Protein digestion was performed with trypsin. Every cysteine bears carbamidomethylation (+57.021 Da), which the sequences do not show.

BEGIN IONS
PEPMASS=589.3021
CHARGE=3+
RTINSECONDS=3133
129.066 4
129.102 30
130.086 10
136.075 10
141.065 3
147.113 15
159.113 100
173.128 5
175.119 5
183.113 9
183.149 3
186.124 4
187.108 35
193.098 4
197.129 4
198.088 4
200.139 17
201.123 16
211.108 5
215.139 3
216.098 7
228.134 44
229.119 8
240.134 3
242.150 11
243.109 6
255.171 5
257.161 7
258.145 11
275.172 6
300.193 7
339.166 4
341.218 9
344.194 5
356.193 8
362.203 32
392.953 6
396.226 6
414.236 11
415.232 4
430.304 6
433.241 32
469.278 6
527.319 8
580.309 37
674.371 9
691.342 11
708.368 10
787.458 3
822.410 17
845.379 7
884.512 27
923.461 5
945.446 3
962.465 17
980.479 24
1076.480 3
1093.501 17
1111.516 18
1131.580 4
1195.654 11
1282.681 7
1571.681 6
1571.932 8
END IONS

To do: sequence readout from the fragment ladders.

Precursor m/z 589.3021 at 3+ works out to 1764.884 Da neutral mass.

y series, read from the C-terminus, beginning at water plus a proton (19.018):
y1 147.113: +128.095 = K
y2 275.172: +128.059 = Q
y3 362.203: +87.031 = S
y4 433.241: +71.038 = A
y5 580.309: +147.068 = F
y6 708.368: +128.059 = Q
y7 822.410: +114.042 = N
y8 923.461: +101.051 = T
y9 980.479: +57.018 = G
y10 1111.516: +131.037 = M
Spacing between the final y ion and MH+: 654.38 = unidentified residues

The b series goes from the N-terminus, and its starting value is a proton (1.007):
b2 187.108: +186.101 = possibly S + V
b3 300.193: +113.085 = L/I
b4 414.236: +114.043 = N
b5 527.319: +113.083 = L/I

Across the two ladders, b 527.319 to the complement of y 1111.516: 128.06 = Q

So far the sequence reads <186.101>LNLQMGTNQFASQK, with masses in place of the unread parts. Leu and Ile weigh the same, so both are written L.

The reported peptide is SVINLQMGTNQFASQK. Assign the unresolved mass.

186.101: SV, 186.100 by calculation
Whole peptide: calculated 1764.883 Da, measured 1764.884.

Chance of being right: 0.99
Explained peaks:
129.102	y1-H2O
130.086	y1-NH3
147.113	y1
159.113	a2
187.108	b2
198.088	internal TN-H2O
200.139	internal IN-CO
216.098	internal TN
228.134	internal IN
242.150	internal LQ
243.109	internal NQ
257.161	y2-H2O
258.145	y2-NH3
275.172	y2
300.193	b3
341.218	internal INL
344.194	y3-H2O
356.193	internal NLQ
362.203	y3
396.226	b4-H2O
414.236	b4
415.232	y4-H2O
433.241	y4
469.278	internal INLQ
527.319	b5
580.309	y5
691.342	y6-NH3
708.368	y6
822.410	y7
923.461	y8
962.465	y9-H2O
980.479	y9
1093.501	y10-H2O
1111.516	y10
Further peaks fit a co-eluting peptide: VEAGKSPVDPIEDLGLK/3 at m/z 589.66, with b2 229.119, y4 430.304, y6 674.371, y7 787.458, y8 884.512, y11 1195.654